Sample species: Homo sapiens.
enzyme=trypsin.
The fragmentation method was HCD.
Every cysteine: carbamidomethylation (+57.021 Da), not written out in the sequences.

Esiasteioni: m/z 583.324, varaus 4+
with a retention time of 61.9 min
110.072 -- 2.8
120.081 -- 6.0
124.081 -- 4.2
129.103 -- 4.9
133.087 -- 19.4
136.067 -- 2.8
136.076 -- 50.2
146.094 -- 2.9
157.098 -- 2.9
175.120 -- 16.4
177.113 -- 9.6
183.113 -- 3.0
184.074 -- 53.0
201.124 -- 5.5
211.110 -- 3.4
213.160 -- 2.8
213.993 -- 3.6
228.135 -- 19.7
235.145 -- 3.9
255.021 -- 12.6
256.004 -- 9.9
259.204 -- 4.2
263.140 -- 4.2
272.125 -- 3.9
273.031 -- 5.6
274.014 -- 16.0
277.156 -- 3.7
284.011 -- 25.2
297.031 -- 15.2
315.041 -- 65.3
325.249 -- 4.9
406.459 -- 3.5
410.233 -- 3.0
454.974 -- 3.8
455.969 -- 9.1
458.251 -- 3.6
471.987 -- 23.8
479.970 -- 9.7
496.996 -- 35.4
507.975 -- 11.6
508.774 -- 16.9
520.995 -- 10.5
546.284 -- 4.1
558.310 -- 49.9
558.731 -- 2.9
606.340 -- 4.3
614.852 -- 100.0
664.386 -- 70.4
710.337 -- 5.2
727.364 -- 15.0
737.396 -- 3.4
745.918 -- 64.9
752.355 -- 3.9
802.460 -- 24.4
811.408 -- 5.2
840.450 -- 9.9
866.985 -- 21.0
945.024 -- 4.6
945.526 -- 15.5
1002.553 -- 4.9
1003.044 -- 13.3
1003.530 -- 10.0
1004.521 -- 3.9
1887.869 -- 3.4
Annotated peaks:
614.852 y10²⁺
664.386 y11²⁺
745.918 y12²⁺
136.076 imm Y
558.310 y9²⁺
802.460 y13²⁺
866.985 y14²⁺
228.135 b2
508.774 y8²⁺
175.120 y1
727.364 b7
840.450 b8
120.081 imm F
201.124 internal VT
710.337 b7-NH3
129.103 internal GV-CO
945.024 y16²⁺
606.340 y10-NH3²⁺
263.140 internal YV
546.284 y4
272.125 internal VDG
235.145 internal YV-CO
277.156 internal IY
458.251 y7²⁺
211.110 b2-NH3
410.233 y10³⁺
183.113 internal VT-H2O
157.098 internal GV
110.072 imm H
213.160 internal VI
First choice: LNVDGVEIYVIVTRNVFSHR
Probability correct: 0.99
PTMs: none; Monoisotopic mass: 2329.2543 Da; Matched intensity: 55%; Protein: Phosphatidylinositol 5-phosphate 4-kinase type-2 alpha (PIP4K2A, P48426); Location: 184-203; Organism: Homo sapiens; Order taken from the database: L1-N2, V3-D4, G5-V6, R14-V16, F17-H19